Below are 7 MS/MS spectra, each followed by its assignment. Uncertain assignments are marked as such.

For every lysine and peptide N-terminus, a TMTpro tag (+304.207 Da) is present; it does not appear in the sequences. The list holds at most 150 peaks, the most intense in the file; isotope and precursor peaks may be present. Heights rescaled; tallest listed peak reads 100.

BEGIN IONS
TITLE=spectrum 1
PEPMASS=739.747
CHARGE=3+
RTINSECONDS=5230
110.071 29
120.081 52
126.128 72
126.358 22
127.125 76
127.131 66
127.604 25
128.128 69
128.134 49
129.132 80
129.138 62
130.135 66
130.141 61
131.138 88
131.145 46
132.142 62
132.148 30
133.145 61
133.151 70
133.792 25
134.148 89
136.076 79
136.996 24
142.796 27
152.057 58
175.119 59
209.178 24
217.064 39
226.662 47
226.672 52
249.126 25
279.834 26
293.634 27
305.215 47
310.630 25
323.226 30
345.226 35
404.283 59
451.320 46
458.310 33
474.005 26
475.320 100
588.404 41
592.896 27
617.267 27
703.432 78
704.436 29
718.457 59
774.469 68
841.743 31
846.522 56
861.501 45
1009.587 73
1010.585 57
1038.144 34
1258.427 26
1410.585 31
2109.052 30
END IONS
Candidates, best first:
1) VAIDASM(+15.99)SIYQFLIAVR (99%)
Modified residues: oxidation on M7 | Molecular formula: C95[13C]7H166N22[15N]2O28S | Source protein: Flap endonuclease 1 (FEN1, P39748) | Stretches of unproven order: M7-I9, F12-L13, A15-V16
Matched peaks:
- immonium F, 120.08
- tag reporter, 126.13
- tag reporter, 127.13
- tag reporter, 127.13
- tag reporter, 128.13
- tag reporter, 128.13
- tag reporter, 129.13
- tag reporter, 129.14
- tag reporter, 130.14
- tag reporter, 130.14
- tag reporter, 131.14
- tag reporter, 131.15
- tag reporter, 132.14
- tag reporter, 132.15
- tag reporter, 133.15
- tag reporter, 133.15
- tag reporter, 134.15
- immonium Y, 136.08
- y1, 175.12
- whole tag, 305.22
- y3, 345.23
- b1, 404.28
- y4, 458.31
- b2, 475.32
- b3, 588.40
- b4, 703.43
- b4 isotope, 704.44
- y6, 718.46
- b5, 774.47
- y7, 846.52
- b6, 861.50
- y8, 1009.59
- y8 isotope, 1010.59

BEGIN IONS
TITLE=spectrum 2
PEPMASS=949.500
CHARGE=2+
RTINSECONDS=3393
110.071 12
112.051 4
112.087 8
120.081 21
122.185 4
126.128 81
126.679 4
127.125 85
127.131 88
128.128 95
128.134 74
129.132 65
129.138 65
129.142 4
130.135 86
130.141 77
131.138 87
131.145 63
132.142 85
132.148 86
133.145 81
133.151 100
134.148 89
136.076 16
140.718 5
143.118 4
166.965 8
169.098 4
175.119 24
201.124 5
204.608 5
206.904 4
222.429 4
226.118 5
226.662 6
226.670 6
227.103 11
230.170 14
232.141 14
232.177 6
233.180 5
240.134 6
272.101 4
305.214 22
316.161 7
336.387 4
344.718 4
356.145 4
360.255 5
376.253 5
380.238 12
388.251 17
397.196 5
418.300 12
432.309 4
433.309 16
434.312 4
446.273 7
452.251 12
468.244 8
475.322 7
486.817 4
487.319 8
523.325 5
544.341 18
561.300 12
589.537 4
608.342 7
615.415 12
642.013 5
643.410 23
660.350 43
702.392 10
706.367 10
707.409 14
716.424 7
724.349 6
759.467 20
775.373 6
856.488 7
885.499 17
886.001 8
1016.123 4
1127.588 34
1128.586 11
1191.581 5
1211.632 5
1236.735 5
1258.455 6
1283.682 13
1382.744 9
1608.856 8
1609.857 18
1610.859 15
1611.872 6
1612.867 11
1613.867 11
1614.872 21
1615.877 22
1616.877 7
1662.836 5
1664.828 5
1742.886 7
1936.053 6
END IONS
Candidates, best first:
1) M(+15.99)VGVPAALDM(+15.99)MLTGR (55%)
2) M(+15.99)VGVPAALDMM(+15.99)LTGR (35%)
Positional isomers that this scan does not fully resolve.
Source protein: Trifunctional enzyme subunit alpha, mitochondrial (HADHA, P40939)
Matched peaks for the leading candidate:
- immonium R-NH3, 112.09
- tag reporter, 126.13
- tag reporter, 127.13
- tag reporter, 127.13
- tag reporter, 128.13
- tag reporter, 128.13
- tag reporter, 129.13
- tag reporter, 129.14
- tag reporter, 129.14
- tag reporter, 130.14
- tag reporter, 130.14
- tag reporter, 131.14
- tag reporter, 131.15
- tag reporter, 132.14
- tag reporter, 132.15
- tag reporter, 133.15
- tag reporter, 133.15
- tag reporter, 134.15
- y1, 175.12
- y2, 232.14
- whole tag, 305.21
- y3-NH3, 316.16
- y4, 446.27
- b1, 452.25
- b2-CH4SO, 487.32
- a2, 523.33
- b3-CH4SO, 544.34
- b3, 608.34
- b4-CH4SO, 643.41
- y6-CH4SO, 660.35
- b4, 707.41
- y6, 724.35
- y7-CH4SO, 775.37
- y11-CH4SO, 1127.59
- y11-CH4SO isotope, 1128.59
- y11, 1191.58
- y13-CH4SO, 1283.68
- y14-CH4SO, 1382.74

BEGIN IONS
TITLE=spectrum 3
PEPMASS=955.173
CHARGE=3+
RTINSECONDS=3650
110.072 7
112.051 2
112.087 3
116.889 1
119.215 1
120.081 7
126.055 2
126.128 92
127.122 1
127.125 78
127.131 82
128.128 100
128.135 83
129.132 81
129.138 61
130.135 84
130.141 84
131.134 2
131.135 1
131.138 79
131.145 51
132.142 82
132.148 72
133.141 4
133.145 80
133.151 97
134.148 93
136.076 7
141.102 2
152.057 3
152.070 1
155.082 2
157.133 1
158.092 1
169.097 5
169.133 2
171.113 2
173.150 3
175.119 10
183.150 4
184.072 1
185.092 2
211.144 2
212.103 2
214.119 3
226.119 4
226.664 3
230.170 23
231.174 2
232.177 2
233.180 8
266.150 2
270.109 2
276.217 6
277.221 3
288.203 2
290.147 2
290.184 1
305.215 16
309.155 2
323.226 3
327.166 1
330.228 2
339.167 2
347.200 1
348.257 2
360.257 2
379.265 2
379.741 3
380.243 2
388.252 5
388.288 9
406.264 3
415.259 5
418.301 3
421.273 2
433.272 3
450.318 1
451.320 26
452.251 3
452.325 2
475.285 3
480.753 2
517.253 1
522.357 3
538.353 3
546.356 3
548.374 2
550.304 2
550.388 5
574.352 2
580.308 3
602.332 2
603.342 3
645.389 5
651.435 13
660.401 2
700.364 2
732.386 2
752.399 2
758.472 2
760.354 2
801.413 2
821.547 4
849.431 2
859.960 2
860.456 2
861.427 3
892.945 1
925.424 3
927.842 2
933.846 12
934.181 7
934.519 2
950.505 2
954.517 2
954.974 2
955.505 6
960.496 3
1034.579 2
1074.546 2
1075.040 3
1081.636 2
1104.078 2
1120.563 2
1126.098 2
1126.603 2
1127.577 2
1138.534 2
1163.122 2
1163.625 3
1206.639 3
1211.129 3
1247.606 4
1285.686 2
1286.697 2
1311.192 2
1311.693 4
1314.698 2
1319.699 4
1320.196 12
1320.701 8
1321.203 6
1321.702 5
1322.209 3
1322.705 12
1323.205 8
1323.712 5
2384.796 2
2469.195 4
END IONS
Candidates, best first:
1) M(+15.99)SQEEVNVFRLEMEGITVK (99%)
Modified residues: oxidation on M1 | Molecular formula: C112[13C]14H209N27[15N]4O39S2 | Source protein: Probable ATP-dependent RNA helicase DDX46 (DDX46, Q7L014) | Stretches of unproven order: Q3-E4, V6-N7, V8-E12, M13-E14, G15-I16
Matched peaks:
- immonium R-NH3, 112.09
- immonium F, 120.08
- tag reporter, 126.13
- tag reporter, 127.12
- tag reporter, 127.13
- tag reporter, 127.13
- tag reporter, 128.13
- tag reporter, 128.14
- tag reporter, 129.13
- tag reporter, 129.14
- tag reporter, 130.14
- tag reporter, 130.14
- tag reporter, 131.13
- tag reporter, 131.14
- tag reporter, 131.14
- tag reporter, 131.15
- tag reporter, 132.14
- tag reporter, 132.15
- tag reporter, 133.14
- tag reporter, 133.15
- tag reporter, 133.15
- tag reporter, 134.15
- whole tag, 305.22
- y1, 451.32
- b1, 452.25
- y1 isotope, 452.33
- b2-CH4SO, 475.29
- y2, 550.39
- b3-CH4SO, 603.34
- y3, 651.44
- b4-CH4SO, 732.39
- y5, 821.55
- b5-CH4SO, 861.43
- b5, 925.42
- p-CH4SO^3+, 933.85
- p-CH4SO^3+ isotope, 934.18
- p-CH4SO^3+ 2nd isotope, 934.52
- b6-CH4SO, 960.50
- y15^2+, 1034.58
- y7, 1081.64
- b7, 1138.53
- y17^2+, 1163.12
- y17^2+ isotope, 1163.63
- y18^2+, 1206.64

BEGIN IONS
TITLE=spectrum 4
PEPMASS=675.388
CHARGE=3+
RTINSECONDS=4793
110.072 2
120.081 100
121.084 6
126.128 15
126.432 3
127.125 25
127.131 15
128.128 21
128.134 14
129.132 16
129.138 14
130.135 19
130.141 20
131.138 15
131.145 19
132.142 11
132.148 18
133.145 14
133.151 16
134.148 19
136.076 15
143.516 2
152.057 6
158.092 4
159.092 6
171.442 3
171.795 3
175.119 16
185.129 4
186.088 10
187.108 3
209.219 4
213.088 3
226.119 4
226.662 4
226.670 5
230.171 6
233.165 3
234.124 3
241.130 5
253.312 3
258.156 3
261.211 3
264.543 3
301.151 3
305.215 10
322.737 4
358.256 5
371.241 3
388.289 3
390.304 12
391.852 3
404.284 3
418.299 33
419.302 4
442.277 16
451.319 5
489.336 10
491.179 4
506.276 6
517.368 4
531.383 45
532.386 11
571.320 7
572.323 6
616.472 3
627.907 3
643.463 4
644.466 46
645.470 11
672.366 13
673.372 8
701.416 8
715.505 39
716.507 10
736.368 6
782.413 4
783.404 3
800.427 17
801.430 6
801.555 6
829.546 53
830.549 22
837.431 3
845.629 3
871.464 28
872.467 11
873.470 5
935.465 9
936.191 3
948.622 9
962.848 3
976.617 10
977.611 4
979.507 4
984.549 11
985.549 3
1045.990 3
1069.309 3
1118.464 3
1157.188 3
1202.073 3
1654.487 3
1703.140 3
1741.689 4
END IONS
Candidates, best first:
1) ILLANFLAQTEALM(+15.99)R (99%)
Modified residues: oxidation on M14 | Molecular formula: C85[13C]7H155N21[15N]2O25S | Source protein: Glucose-6-phosphate isomerase (GPI, P06744) | Stretches of unproven order: A8-Q9, T10-E11, A12-M14
Matched peaks:
- immonium F, 120.08
- immonium F isotope, 121.08
- tag reporter, 126.13
- tag reporter, 127.13
- tag reporter, 127.13
- tag reporter, 128.13
- tag reporter, 128.13
- tag reporter, 129.13
- tag reporter, 129.14
- tag reporter, 130.14
- tag reporter, 130.14
- tag reporter, 131.14
- tag reporter, 131.15
- tag reporter, 132.14
- tag reporter, 132.15
- tag reporter, 133.15
- tag reporter, 133.15
- tag reporter, 134.15
- y1-NH3, 158.09
- y1, 175.12
- LA internal, 185.13
- AN internal, 186.09
- y2-CH4SO, 258.16
- AQT internal, 301.15
- whole tag, 305.22
- y3-CH4SO, 371.24
- a1, 390.30
- b1, 418.30
- b1 isotope, 419.30
- y4-CH4SO, 442.28
- y4, 506.28
- b2, 531.38
- b2 isotope, 532.39
- y5-CH4SO, 571.32
- y5-CH4SO isotope, 572.32
- a3, 616.47
- b3, 644.47
- b3 isotope, 645.47
- y6-CH4SO, 672.37
- y6-CH4SO isotope, 673.37
- b4, 715.51
- b4 isotope, 716.51
- y6, 736.37
- y7-CH4SO, 800.43
- y7-CH4SO isotope, 801.43
- a5, 801.56
- b5, 829.55
- b5 isotope, 830.55
- y8-CH4SO, 871.46
- y8-CH4SO isotope, 872.47
- y8-CH4SO 2nd isotope, 873.47
- y8, 935.47
- a6, 948.62
- b6, 976.62
- b6 isotope, 977.61
- y9-CH4SO, 984.55
- y9-CH4SO isotope, 985.55

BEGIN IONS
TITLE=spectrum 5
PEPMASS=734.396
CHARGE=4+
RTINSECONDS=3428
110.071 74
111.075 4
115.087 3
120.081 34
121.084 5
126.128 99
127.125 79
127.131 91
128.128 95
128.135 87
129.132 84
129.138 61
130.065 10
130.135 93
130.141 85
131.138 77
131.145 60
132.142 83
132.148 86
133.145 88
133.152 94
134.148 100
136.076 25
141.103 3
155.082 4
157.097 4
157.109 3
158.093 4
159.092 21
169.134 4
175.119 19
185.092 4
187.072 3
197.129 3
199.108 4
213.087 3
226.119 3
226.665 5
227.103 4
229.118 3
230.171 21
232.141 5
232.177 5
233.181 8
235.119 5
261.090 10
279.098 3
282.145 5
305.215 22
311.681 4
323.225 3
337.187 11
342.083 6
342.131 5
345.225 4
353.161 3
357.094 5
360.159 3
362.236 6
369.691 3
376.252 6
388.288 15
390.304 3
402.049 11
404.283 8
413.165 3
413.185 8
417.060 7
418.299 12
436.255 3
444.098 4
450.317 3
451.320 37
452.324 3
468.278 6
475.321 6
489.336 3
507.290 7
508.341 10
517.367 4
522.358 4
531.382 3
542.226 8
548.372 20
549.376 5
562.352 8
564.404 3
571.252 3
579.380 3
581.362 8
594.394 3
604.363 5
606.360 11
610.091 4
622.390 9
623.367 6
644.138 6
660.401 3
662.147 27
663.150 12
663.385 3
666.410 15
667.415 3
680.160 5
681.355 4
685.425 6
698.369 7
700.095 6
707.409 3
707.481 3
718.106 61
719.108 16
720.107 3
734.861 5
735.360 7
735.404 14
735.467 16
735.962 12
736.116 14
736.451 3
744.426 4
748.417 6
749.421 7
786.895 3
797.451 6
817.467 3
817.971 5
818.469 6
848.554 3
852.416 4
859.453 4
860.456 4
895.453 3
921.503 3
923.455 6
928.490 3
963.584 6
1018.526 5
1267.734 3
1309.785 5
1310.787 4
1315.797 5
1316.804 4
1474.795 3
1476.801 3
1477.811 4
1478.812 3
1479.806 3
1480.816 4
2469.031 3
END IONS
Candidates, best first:
1) YIYDSAFHPDTGEKMILIGR (90%)
Modified residues: only the fixed ones | Molecular formula: C122[13C]14H210N28[15N]4O37S | Source protein: Sideroflexin-1 (SFXN1, Q9H9B4) | Stretches of unproven order: S5-H8, P9-L17
Matched peaks:
- immonium H, 110.07
- immonium H isotope, 111.08
- immonium F, 120.08
- immonium F isotope, 121.08
- tag reporter, 126.13
- tag reporter, 127.13
- tag reporter, 127.13
- tag reporter, 128.13
- tag reporter, 128.14
- tag reporter, 129.13
- tag reporter, 129.14
- tag reporter, 130.14
- tag reporter, 130.14
- tag reporter, 131.14
- tag reporter, 131.15
- tag reporter, 132.14
- tag reporter, 132.15
- tag reporter, 133.15
- tag reporter, 133.15
- tag reporter, 134.15
- immonium Y, 136.08
- y1-H2O, 157.11
- y1-NH3, 158.09
- y1, 175.12
- y2, 232.14
- whole tag, 305.22
- y3, 345.23
- b1, 468.28
- b2, 581.36
- b3, 744.43
- y12^2+, 817.47
- y12^2+ isotope, 817.97
- y12^2+ 2nd isotope, 818.47
- b4, 859.45
- b4 isotope, 860.46

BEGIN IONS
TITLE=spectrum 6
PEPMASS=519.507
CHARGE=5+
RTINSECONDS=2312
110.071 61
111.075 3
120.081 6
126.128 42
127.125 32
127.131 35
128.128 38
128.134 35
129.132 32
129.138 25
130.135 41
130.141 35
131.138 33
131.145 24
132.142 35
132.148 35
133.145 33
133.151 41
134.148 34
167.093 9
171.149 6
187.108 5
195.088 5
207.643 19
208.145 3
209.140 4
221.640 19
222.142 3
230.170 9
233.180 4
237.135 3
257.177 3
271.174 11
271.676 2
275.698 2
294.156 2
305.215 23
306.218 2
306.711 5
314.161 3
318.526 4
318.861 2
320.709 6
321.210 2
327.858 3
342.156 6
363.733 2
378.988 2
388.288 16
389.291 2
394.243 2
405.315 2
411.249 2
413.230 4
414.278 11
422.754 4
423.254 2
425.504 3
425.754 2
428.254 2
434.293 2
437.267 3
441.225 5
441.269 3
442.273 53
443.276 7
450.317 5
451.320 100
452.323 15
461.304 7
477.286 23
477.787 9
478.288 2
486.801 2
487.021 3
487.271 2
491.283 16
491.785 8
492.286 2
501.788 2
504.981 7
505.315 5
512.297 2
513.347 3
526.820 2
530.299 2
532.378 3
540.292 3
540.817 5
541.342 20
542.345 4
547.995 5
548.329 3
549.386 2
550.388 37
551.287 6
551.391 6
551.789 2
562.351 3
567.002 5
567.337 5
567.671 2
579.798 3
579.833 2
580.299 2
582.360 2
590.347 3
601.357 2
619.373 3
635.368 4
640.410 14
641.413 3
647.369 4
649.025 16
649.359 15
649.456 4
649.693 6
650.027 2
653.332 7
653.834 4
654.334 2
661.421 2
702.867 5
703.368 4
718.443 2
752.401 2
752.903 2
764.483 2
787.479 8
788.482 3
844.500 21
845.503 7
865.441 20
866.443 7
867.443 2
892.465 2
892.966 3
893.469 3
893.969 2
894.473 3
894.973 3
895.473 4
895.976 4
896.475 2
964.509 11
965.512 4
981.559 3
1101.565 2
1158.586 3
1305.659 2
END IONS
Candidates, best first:
1) HVVFGHVKEGMDVVK (99%)
Modified residues: only the fixed ones | Molecular formula: C100[13C]21H196N24[15N]6O29S | Source protein: Peptidyl-prolyl cis-trans isomerase F, mitochondrial (PPIF, P30405) | Stretches of unproven order: none
Matched peaks:
- immonium H, 110.07
- immonium H isotope, 111.08
- immonium F, 120.08
- tag reporter, 126.13
- tag reporter, 127.13
- tag reporter, 127.13
- tag reporter, 128.13
- tag reporter, 128.13
- tag reporter, 129.13
- tag reporter, 129.14
- tag reporter, 130.14
- tag reporter, 130.14
- tag reporter, 131.14
- tag reporter, 131.15
- tag reporter, 132.14
- tag reporter, 132.15
- tag reporter, 133.15
- tag reporter, 133.15
- tag reporter, 134.15
- GH-CO internal, 167.09
- GH internal, 195.09
- HV-CO internal, 209.14
- b1^2+, 221.64
- b1^2+ isotope, 222.14
- HV internal, 237.14
- b2^2+, 271.17
- b2^2+ isotope, 271.68
- y2^2+, 275.70
- GHV internal, 294.16
- whole tag, 305.22
- whole tag isotope, 306.22
- b3^2+, 320.71
- b3^2+ isotope, 321.21
- b6^3+, 327.86
- FGH internal, 342.16
- b4^2+, 394.24
- a1, 414.28
- b5^2+, 422.75
- b5^2+ isotope, 423.25
- y1-NH3, 434.29
- VFGH internal, 441.23
- b1, 442.27
- b1 isotope, 443.28
- y1, 451.32
- y1 isotope, 452.32
- b6^2+, 491.28
- b6^2+ isotope, 491.79
- b6^2+ 2nd isotope, 492.29
- b8^3+, 504.98
- b8^3+ isotope, 505.32
- a2, 513.35
- y2-H2O, 532.38
- b7^2+, 540.82
- b2, 541.34
- b2 isotope, 542.35
- b9^3+, 548.00
- b9^3+ isotope, 548.33
- y2, 550.39
- y2 isotope, 551.39
- KE internal, 562.35
- b10^3+, 567.00
- b10^3+ isotope, 567.34
- b10^3+ 2nd isotope, 567.67
- KEG internal, 619.37
- b3, 640.41
- b3 isotope, 641.41
- b12^3+, 649.03
- b12^3+ isotope, 649.36
- y3, 649.46
- b12^3+ 2nd isotope, 649.69
- b12^3+ 3rd isotope, 650.03
- VKE internal, 661.42
- VKEG internal, 718.44
- y4, 764.48
- b4, 787.48
- b4 isotope, 788.48
- b5, 844.50
- b5 isotope, 845.50
- b6, 981.56

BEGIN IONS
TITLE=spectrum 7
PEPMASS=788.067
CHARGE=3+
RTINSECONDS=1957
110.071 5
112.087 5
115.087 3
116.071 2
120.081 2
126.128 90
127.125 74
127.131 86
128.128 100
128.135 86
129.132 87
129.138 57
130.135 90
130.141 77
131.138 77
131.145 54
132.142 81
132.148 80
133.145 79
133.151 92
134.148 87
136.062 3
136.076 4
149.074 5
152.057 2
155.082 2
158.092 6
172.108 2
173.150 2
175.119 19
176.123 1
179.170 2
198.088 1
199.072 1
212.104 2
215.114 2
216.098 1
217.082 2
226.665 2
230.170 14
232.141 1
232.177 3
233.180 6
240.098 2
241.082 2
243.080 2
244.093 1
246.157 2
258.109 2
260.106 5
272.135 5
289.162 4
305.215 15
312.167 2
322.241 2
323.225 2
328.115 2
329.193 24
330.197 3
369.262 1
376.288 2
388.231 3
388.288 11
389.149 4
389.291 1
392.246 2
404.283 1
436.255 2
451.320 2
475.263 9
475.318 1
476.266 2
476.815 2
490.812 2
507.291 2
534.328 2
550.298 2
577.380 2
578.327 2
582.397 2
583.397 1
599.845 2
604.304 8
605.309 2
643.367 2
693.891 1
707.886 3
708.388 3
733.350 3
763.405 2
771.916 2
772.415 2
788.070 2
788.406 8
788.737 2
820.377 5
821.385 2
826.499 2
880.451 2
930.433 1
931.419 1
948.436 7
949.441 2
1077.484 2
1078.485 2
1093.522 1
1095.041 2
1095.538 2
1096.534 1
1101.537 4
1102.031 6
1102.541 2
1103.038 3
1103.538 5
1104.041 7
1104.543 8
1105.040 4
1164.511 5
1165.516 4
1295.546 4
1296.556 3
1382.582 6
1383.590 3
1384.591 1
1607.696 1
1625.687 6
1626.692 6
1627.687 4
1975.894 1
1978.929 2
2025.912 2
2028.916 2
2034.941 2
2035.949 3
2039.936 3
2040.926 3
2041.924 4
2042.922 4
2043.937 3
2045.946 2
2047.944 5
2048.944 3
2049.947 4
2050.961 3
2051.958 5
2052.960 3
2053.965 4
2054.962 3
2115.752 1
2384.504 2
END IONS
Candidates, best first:
1) KGWSMSEQSEESVGGR (99%)
Modified residues: only the fixed ones | Molecular formula: C87[13C]14H162N24[15N]4O34S | Source protein: LIM domain and actin-binding protein 1 (LIMA1, Q9UHB6) | Stretches of unproven order: G2-W3
Matched peaks:
- immonium R-NH3, 112.09
- tag reporter, 126.13
- tag reporter, 127.13
- tag reporter, 127.13
- tag reporter, 128.13
- tag reporter, 128.14
- tag reporter, 129.13
- tag reporter, 129.14
- tag reporter, 130.14
- tag reporter, 130.14
- tag reporter, 131.14
- tag reporter, 131.15
- tag reporter, 132.14
- tag reporter, 132.15
- tag reporter, 133.15
- tag reporter, 133.15
- tag reporter, 134.15
- y1-NH3, 158.09
- y1, 175.12
- y1 isotope, 176.12
- y2-NH3, 215.11
- y2, 232.14
- y3-NH3, 272.14
- y3, 289.16
- whole tag, 305.22
- b1^2+, 369.26
- y4, 388.23
- y5, 475.26
- y5 isotope, 476.27
- b3^2+, 490.81
- b4^2+, 534.33
- b5^2+, 599.85
- y6, 604.30
- y6 isotope, 605.31
- b6^2+, 643.37
- b7^2+, 707.89
- b7^2+ isotope, 708.39
- y7, 733.35
- b8-NH3^2+, 763.41
- b8^2+, 771.92
- b8^2+ isotope, 772.42
- p^3+, 788.07
- y8, 820.38
- y8 isotope, 821.39
- y9-H2O, 930.43
- y9-NH3, 931.42
- y9, 948.44
- y9 isotope, 949.44
- y10, 1077.48
- y10 isotope, 1078.49
- y11, 1164.51
- y11 isotope, 1165.52
- y12, 1295.55
- y12 isotope, 1296.56
- y13, 1382.58
- y13 isotope, 1383.59
- y13 2nd isotope, 1384.59
- y15, 1625.69
- y15 isotope, 1626.69
- y15 2nd isotope, 1627.69

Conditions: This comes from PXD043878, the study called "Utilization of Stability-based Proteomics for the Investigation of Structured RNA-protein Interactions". The material is from Homo sapiens. Sample details: strain: LNCaP; material: nuclear lysate. Digestion protease: trypsin. Precursors were fragmented using HCD; instrument: Orbitrap Exploris 480.